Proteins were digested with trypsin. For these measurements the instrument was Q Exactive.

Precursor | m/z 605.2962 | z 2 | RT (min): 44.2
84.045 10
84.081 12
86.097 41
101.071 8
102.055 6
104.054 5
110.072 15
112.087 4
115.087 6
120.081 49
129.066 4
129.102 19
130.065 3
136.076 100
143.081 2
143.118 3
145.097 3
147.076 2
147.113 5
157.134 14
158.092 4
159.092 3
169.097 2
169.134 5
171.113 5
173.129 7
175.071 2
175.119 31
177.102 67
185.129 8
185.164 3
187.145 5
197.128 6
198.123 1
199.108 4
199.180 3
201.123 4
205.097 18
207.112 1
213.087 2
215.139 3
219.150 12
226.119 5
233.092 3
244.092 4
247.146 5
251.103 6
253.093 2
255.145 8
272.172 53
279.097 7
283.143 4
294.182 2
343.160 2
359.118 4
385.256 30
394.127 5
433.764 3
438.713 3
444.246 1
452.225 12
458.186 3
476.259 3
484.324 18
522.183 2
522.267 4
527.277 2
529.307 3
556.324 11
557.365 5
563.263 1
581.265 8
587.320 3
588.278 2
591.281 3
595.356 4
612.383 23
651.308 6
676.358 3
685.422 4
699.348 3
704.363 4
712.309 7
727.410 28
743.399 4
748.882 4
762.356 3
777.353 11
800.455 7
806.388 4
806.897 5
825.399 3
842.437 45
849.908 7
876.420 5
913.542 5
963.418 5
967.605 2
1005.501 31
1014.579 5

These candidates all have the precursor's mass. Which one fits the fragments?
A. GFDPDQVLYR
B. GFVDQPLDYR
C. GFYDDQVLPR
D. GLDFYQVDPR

Selected: C, GFYDDQVLPR.

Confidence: 99%
Ion assignments: immonium Y = 136.076, a2 = 177.102, y2 = 272.172, immonium F = 120.081, y7 = 842.437, immonium L/I = 86.097, y1 = 175.119, y8 = 1005.501, y3 = 385.256, y6 = 727.410, y5 = 612.383, y4 = 484.324, b2 = 205.097, immonium Q-NH3 = 84.045, y2-NH3 = 255.145, immonium Q = 101.071, YD internal = 279.097, YD-CO internal = 251.103, YDD internal = 394.127, immonium R-NH3 = 112.087, y1-NH3 = 158.092, y5-NH3 = 595.356, DQ internal = 244.092, DDQ internal = 359.118, DDQV internal = 458.186, DQV internal = 343.160, YDDQ internal = 522.183